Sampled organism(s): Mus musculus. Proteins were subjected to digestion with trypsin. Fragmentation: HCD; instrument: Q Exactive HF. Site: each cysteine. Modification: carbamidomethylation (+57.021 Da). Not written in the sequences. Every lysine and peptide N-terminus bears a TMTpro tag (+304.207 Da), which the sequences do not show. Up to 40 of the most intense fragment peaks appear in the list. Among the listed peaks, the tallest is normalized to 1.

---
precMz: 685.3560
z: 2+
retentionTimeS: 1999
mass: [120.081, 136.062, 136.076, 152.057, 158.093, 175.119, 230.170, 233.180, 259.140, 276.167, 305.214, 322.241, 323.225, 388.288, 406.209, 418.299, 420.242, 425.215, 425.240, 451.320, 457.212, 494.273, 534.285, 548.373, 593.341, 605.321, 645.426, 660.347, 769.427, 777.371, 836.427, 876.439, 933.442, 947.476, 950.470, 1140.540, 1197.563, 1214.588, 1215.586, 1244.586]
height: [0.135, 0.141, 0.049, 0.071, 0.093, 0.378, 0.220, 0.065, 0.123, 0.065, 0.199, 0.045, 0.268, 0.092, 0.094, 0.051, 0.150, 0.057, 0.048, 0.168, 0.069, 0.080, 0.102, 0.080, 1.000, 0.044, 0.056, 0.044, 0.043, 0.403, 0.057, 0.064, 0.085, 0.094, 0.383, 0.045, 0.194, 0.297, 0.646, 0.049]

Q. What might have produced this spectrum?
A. DNAGDVAFTR
Estimated probability: 0.99

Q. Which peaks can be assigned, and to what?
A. 120.081: imm F, 158.093: y1-NH3, 175.119: y1, 259.140: y2-NH3, 276.167: y2, 305.214: whole tag, 406.209: y3-NH3, 420.242: b1, 494.273: y4, 534.285: b2, 593.341: y5, 605.321: b3, 777.371: b5, 836.427: y8, 876.439: b6, 933.442: y9-NH3, 947.476: b7, 950.470: y9

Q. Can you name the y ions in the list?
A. y1, y2, y4, y5, y8 and y9.

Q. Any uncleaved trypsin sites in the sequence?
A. None present.

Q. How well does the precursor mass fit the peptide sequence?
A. Error +1.2 ppm vs. calculated m/z 685.3552.